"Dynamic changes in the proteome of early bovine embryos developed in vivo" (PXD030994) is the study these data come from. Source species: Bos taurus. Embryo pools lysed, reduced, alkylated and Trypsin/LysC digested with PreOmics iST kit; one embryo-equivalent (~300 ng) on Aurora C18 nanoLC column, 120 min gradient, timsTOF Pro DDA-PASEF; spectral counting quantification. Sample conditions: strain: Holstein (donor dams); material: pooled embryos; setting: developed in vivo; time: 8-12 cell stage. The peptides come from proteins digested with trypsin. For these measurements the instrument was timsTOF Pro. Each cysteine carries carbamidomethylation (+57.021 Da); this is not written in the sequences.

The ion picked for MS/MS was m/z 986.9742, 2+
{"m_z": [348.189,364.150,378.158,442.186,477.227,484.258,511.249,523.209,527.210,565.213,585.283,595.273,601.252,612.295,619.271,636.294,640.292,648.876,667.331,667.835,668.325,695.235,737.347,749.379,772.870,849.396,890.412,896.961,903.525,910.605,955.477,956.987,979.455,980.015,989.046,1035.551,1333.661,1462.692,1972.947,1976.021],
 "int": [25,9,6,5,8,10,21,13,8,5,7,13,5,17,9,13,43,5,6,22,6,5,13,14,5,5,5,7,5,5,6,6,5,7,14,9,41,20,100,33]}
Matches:
* LYAYEPSDTALLLDNM[Oxidation]K - 0.90
Molecular formula: C88H137N19O30S; Precursor mass error: -8.2 ppm; Share of listed intensity explained: 63%; Bonds covered: 7 of 16; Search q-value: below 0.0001; Species: Bos taurus; Order not shown by the fragments: L1-A3, S7-L11, D14-K17
Identified fragments: [(1972.95, "prec"), (640.29, "b5"), (1333.66, "y12"), (348.19, "b3"), (511.25, "b4"), (1462.69, "y13"), (612.30, "a5"), (749.38, "y6"), (523.21, "y4"), (636.29, "y5"), (737.35, "b6"), (364.15, "internal-AYE"), (619.27, "y5-NH3"), (527.21, "internal-YAYE"), (585.28, "internal-PSDTAL"), (667.33, "y12 2+")]